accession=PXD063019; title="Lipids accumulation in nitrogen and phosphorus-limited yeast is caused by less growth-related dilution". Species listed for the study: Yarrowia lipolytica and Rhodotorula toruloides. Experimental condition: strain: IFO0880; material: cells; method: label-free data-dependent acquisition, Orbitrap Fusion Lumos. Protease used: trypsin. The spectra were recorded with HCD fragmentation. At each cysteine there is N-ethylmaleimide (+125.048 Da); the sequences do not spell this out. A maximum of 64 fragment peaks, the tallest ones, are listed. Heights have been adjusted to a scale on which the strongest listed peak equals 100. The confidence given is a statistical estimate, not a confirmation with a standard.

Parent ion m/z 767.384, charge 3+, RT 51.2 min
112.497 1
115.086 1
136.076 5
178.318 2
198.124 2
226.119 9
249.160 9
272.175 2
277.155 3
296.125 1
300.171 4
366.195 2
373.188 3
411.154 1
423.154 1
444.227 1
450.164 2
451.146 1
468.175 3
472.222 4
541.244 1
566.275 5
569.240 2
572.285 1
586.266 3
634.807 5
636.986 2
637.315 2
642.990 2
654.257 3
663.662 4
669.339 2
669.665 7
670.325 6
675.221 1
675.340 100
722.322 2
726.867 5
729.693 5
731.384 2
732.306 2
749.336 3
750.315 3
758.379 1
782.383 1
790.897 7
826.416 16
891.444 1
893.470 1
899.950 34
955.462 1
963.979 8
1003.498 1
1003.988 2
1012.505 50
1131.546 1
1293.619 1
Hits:
1) LYPQFAQLAHPSTDSSERPR (prob. 99%)
Modified residues: none
Cleavages seen: 12 of 19
Observed mass: 2299.130 Da
Order not shown by the fragments: P11-D14, S15-R18, P19-R20
Peaks accounted for:
y2	272.175
y6	731.384
y6²⁺	366.195
y10	1131.546
y10²⁺	566.275
y11²⁺	634.807
y12²⁺	670.325
y13²⁺	726.867
y14²⁺	790.897
y15²⁺	826.416
y16²⁺	899.950
y17²⁺	963.979
y17³⁺	642.990
y18²⁺	1012.505
y18³⁺	675.340
y19³⁺	729.693
b2	277.155
y14-NH3²⁺	782.383
y16-NH3²⁺	891.444
y17-NH3²⁺	955.462
y18-H2O²⁺	1003.498
y18-NH3²⁺	1003.988
a2	249.160
int. PQ-CO	198.124
int. PQ	226.119
int. PQF	373.188
int. PQFA	444.227
int. PQFAQ	572.285
immonium Y	136.076